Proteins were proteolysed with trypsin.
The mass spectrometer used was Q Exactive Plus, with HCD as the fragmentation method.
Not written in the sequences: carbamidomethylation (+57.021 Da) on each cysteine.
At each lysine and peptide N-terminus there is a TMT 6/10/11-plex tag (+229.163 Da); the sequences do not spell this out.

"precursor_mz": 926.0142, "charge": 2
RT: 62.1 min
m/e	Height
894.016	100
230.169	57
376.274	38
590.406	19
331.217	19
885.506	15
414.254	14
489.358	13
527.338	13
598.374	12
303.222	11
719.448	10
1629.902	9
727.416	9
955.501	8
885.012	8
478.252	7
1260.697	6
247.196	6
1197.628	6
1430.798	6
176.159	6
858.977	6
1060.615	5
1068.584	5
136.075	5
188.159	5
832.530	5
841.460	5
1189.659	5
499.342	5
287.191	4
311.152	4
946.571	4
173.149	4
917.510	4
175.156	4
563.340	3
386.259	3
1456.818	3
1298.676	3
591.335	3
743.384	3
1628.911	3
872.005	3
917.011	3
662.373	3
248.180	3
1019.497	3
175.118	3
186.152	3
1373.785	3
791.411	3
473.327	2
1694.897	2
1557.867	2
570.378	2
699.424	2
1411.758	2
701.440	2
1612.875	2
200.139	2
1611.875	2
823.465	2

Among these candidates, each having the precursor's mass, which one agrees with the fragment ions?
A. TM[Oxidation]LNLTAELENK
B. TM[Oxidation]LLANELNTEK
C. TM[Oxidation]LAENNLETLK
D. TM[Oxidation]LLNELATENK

Selected: C, TM[Oxidation]LAENNLETLK.

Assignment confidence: 0.99
Peak labels: prec-CH4SO 2+ 894.016, intact tag 230.169, y1 376.274, y3 590.406, b1 331.217, b2-CH4SO 414.254, y2 489.358, b3-CH4SO 527.338, b4-CH4SO 598.374, a1 303.222, y4 719.448, b5-CH4SO 727.416, b7-CH4SO 955.501, b2 478.252, y9 1260.697, b9-CH4SO 1197.628, y7 1060.615, b8-CH4SO 1068.584, y5 832.530, b6-CH4SO 841.460, y8 1189.659, y6 946.571, prec-NH3 2+ 917.510, a3 563.340, y11-CH4SO 1456.818, b10-CH4SO 1298.676, b3 591.335, prec-H2O 2+ 917.011, b4 662.373, b7 1019.497, y10 1373.785, b5 791.411, b11-CH4SO 1411.758, y4-H2O 701.440